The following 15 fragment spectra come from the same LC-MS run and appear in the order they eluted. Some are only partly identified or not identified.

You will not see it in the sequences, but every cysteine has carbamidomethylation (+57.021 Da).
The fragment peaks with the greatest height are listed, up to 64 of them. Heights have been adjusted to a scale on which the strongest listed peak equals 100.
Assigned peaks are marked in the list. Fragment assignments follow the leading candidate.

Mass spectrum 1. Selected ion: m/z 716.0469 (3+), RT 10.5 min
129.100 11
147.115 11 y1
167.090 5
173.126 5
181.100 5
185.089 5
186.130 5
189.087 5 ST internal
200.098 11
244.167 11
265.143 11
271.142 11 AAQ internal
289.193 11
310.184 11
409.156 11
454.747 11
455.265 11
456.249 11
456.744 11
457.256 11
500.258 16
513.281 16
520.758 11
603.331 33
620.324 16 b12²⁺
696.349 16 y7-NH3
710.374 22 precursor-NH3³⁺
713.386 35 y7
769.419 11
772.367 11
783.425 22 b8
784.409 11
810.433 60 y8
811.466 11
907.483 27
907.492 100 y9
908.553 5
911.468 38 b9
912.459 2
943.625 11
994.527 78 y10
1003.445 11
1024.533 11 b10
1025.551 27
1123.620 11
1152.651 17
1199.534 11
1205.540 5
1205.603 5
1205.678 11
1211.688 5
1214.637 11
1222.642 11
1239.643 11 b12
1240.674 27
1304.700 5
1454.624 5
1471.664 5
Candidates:
* SQRAPTAAQLQSPPPPPSSTK - very likely
Calculated monoisotopic mass: 2145.1178 Da
Backbone bonds with an ion: 8 of 20

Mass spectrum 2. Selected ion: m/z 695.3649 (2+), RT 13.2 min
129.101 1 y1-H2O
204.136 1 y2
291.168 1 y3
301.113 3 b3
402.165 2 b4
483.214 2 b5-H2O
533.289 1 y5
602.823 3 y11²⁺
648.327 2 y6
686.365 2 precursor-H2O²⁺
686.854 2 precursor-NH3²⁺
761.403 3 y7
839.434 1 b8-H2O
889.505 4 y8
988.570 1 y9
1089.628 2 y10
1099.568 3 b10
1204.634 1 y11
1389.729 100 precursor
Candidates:
* ANDTVKIDLESGK - near certain
Calculated monoisotopic mass: 1388.7147 Da
Backbone bonds with an ion: 9 of 12

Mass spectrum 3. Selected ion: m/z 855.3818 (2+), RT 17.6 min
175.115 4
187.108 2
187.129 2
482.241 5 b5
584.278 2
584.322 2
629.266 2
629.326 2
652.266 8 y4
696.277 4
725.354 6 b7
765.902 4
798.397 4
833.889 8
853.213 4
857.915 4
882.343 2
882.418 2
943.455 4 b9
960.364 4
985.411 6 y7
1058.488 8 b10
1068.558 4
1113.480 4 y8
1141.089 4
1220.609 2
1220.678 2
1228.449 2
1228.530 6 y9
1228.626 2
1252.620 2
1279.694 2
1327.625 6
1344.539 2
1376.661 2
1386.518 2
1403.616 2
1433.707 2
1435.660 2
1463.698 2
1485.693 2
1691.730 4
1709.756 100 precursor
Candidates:
* TSGHVDKFADWMCR - very likely
Calculated monoisotopic mass: 1708.7450 Da
Backbone bonds with an ion: 5 of 13

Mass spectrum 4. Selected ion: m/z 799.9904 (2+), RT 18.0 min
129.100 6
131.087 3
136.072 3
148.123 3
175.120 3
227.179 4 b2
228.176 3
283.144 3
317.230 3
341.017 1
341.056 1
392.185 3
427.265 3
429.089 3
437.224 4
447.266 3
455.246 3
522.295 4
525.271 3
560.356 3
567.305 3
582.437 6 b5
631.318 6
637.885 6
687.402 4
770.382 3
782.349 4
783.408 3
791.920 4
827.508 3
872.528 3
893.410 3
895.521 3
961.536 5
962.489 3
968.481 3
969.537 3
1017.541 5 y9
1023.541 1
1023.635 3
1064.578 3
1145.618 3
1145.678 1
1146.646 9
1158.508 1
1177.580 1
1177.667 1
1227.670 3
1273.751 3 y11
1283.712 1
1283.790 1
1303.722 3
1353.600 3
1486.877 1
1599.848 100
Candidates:
* ILVKKDELTLEGIK - toss-up

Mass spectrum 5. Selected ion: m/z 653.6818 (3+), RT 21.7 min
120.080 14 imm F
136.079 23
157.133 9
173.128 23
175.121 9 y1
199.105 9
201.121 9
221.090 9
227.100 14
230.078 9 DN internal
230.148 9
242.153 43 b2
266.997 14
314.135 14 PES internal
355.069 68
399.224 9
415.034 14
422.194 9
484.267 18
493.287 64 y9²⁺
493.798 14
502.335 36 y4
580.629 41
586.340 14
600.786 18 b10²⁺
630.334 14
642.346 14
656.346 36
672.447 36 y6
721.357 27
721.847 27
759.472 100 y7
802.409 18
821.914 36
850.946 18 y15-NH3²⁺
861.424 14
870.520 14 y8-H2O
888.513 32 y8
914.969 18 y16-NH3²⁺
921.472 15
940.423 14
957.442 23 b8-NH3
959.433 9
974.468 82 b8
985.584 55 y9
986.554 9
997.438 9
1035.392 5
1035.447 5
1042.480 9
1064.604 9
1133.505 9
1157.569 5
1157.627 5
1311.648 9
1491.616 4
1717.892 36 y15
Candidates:
* IQNKNFDNPESGLTILR - very likely
Calculated monoisotopic mass: 1958.0221 Da
Backbone bonds with an ion: 7 of 16

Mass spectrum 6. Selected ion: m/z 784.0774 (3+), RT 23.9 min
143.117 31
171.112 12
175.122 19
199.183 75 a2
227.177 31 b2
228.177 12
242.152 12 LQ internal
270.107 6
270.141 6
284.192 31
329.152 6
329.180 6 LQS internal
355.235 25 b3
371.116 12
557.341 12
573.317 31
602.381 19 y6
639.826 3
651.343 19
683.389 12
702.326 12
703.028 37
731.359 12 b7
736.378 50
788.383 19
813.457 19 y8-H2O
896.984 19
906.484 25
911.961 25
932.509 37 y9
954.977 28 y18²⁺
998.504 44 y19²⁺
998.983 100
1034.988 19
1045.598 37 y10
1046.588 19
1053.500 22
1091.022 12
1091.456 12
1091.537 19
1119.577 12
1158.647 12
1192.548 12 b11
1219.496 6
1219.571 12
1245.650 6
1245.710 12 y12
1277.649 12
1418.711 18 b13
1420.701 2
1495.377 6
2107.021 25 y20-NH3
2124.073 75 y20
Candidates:
* LLQSSSDMDKSLITNDGATILK - very likely
Calculated monoisotopic mass: 2349.2097 Da
Backbone bonds with an ion: 9 of 21

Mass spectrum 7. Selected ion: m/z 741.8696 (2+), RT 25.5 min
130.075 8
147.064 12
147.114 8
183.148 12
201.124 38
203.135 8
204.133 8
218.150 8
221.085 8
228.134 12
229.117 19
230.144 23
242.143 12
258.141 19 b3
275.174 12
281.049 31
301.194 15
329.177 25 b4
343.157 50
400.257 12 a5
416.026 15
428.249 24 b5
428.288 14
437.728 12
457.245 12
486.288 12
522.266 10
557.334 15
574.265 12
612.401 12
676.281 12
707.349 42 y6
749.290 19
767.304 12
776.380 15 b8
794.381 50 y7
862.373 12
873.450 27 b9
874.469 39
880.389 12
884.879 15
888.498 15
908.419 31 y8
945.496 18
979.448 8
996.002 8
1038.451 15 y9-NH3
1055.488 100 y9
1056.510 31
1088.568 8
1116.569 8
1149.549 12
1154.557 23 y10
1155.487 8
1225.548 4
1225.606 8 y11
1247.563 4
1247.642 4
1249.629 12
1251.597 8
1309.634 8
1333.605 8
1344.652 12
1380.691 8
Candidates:
* SGIAVFNSPFSNSR - near certain
Calculated monoisotopic mass: 1481.7263 Da
Backbone bonds with an ion: 7 of 13

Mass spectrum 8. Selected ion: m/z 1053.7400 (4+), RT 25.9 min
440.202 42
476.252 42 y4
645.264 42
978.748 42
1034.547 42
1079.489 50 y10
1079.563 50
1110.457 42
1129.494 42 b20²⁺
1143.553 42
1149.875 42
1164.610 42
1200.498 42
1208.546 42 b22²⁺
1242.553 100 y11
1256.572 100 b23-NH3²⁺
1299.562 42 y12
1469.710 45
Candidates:
* SFNSIHSNNTVSSSQWHSQEASILLTGGYDGTCAVSDVR - toss-up

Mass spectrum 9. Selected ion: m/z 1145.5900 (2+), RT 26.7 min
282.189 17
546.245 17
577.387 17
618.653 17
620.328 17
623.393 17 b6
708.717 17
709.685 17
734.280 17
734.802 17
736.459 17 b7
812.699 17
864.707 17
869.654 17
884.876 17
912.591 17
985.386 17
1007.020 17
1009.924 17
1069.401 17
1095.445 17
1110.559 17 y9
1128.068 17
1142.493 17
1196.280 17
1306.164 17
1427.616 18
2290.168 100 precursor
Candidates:
* NKPLAVIGGGDSACEEALFLTK - toss-up

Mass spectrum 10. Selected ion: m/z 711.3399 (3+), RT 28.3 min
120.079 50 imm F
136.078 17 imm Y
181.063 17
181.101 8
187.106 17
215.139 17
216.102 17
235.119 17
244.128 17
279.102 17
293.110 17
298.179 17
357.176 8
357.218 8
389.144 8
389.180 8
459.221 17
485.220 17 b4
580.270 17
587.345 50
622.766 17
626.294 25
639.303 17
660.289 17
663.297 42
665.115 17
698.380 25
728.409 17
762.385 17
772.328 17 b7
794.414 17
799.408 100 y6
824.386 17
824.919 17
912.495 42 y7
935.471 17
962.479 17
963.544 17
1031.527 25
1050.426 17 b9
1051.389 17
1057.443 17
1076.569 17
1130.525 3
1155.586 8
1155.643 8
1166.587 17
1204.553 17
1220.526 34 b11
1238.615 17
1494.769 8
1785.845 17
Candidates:
* AFEHTADYDVAISDFFRK - very likely
Calculated monoisotopic mass: 2131.0011 Da
Backbone bonds with an ion: 5 of 17

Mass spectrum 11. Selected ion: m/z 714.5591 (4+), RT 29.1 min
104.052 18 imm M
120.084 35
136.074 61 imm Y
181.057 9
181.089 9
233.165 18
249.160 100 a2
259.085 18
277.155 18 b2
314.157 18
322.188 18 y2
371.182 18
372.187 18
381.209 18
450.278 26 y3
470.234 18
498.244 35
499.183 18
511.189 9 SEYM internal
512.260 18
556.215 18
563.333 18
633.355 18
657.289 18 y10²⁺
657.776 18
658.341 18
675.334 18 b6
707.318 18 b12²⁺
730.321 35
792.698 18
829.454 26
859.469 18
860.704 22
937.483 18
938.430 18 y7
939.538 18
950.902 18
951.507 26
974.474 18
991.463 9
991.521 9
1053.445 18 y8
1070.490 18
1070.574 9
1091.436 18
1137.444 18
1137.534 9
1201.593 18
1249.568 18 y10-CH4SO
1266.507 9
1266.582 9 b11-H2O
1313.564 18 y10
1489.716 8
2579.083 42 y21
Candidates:
* YIFGGHVSEYMEELM(+15.99)DDDEEKFR - very likely
Calculated monoisotopic mass: 2854.2102 Da
Backbone bonds with an ion: 8 of 22

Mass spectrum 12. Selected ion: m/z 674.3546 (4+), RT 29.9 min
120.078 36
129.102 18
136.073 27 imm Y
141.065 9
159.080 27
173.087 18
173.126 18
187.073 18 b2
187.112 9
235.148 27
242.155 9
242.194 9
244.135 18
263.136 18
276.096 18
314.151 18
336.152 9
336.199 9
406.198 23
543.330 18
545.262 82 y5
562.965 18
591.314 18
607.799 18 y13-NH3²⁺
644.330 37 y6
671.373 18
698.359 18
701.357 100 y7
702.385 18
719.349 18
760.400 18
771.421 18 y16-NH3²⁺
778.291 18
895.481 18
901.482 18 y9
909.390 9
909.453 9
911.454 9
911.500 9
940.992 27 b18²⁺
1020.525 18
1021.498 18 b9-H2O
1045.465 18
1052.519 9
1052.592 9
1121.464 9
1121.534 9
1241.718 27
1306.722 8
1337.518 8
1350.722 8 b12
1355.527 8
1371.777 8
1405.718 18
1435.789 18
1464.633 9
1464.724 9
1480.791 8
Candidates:
* GEGYSLYLRPTLIGTTASLGVSAPDR - very likely
Calculated monoisotopic mass: 2693.4024 Da
Backbone bonds with an ion: 7 of 25

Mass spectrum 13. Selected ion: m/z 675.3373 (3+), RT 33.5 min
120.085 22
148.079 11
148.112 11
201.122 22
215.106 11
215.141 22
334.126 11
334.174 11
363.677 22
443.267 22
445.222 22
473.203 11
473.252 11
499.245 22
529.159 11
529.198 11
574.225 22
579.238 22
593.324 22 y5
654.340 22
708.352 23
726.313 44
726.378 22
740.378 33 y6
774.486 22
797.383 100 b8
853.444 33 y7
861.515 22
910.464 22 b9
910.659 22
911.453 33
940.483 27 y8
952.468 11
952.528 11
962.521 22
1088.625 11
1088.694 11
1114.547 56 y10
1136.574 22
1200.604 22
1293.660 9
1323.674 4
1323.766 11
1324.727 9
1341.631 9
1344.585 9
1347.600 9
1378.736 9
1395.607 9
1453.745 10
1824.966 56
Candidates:
* VPSNQAEAISSSLM(+15.99)GIFEK - very likely
Calculated monoisotopic mass: 2022.9932 Da
Backbone bonds with an ion: 6 of 18

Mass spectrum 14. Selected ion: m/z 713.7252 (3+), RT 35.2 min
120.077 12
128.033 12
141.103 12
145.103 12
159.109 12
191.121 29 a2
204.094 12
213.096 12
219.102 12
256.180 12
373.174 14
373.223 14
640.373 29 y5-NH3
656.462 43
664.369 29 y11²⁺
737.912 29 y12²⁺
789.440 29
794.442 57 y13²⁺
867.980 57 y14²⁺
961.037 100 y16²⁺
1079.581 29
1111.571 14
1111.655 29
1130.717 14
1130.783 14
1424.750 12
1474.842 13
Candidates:
* AFSVFLFNEEGKLLLQQR - very likely
Calculated monoisotopic mass: 2138.1524 Da
Backbone bonds with an ion: 5 of 17

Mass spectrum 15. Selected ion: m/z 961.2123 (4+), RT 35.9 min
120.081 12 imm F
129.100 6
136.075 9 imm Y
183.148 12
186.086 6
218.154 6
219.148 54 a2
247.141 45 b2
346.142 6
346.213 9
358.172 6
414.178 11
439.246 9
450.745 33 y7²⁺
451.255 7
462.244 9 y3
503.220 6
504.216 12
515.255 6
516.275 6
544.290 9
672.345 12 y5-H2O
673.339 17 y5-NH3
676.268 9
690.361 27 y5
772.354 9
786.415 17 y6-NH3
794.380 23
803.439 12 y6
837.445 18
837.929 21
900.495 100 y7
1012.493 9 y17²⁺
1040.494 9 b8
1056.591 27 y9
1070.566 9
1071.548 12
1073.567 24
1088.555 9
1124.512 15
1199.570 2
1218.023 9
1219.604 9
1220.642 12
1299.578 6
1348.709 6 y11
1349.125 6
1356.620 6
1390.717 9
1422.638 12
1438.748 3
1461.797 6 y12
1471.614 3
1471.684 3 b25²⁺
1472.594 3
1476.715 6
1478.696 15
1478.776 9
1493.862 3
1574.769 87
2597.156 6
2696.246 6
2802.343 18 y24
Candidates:
* FVPFEEKYPPGFYCGDGDKFIYEGVPIIDTWR - very likely
Calculated monoisotopic mass: 3840.8174 Da
Backbone bonds with an ion: 10 of 31

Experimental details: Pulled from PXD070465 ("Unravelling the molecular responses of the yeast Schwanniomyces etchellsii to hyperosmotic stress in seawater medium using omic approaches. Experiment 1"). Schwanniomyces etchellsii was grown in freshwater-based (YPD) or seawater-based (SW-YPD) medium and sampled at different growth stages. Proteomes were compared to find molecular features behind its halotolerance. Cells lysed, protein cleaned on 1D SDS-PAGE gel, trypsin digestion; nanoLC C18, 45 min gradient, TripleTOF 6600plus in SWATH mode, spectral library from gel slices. Experimental condition: organism: Schwanniomyces etchellsii; strain: CECT 11406; material: yeast cells. Digestion of the proteins employed trypsin. The data come from TripleTOF 6600+.